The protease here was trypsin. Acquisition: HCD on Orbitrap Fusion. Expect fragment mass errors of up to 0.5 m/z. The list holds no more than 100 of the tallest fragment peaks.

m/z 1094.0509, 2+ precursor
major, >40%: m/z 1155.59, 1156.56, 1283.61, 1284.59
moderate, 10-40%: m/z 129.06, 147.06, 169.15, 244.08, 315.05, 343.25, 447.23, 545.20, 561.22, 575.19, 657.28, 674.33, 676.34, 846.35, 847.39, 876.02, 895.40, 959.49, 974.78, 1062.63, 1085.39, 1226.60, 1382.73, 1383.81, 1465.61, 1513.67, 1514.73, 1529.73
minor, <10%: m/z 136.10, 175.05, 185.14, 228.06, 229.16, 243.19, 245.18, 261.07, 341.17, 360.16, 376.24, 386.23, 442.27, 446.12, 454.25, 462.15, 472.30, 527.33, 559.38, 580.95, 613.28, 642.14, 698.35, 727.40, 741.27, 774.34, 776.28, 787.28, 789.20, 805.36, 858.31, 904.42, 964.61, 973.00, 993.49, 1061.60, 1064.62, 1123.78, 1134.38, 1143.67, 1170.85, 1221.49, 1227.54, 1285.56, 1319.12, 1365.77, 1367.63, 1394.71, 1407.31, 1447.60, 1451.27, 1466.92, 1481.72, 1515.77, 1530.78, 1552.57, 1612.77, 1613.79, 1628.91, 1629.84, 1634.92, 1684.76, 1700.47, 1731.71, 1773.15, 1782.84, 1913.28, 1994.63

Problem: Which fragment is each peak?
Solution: 175.05: y1, 360.16: y4, 447.23: y5, 676.34: y7, 846.35: y9, 959.49: y10, 1155.59: y12, 1226.60: y13, 1283.61: y14, 1382.73: y15, 1513.67: y16, 1612.77: y17, 261.07: b2, 376.24: b3, 575.19: b5, 674.33: b6, 805.36: b7, 904.42: b8, 228.06: y2-H2O, 229.16: y2-NH3, 343.25: y4-NH3, 545.20: y6-NH3, 1365.77: y15-NH3, 243.19: b2-H2O, 657.28: b6-NH3, 787.28: b7-H2O, 847.39: y9+i, 1156.56: y12+i, 1227.54: y13+i, 1284.59: y14+i, 1514.73: y16+i, 1613.79: y17+i

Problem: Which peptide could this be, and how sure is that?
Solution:
1) IM(ox)DQAVMVGAPVIGLNDSGGAR: 0.99

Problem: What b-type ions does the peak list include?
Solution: b2, b3, b5, b6, b7 and b8.

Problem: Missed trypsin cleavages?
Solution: No.

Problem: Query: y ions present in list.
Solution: y1, y4, y5, y7, y9, y10, y12, y13, y14, y15, y16 and y17.

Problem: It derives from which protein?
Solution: Propionyl-CoA carboxylase beta chain, mitochondrial (pccb.L, Q6P7H8), residues 146 to 167 (other genes whose proteins hold it: 2).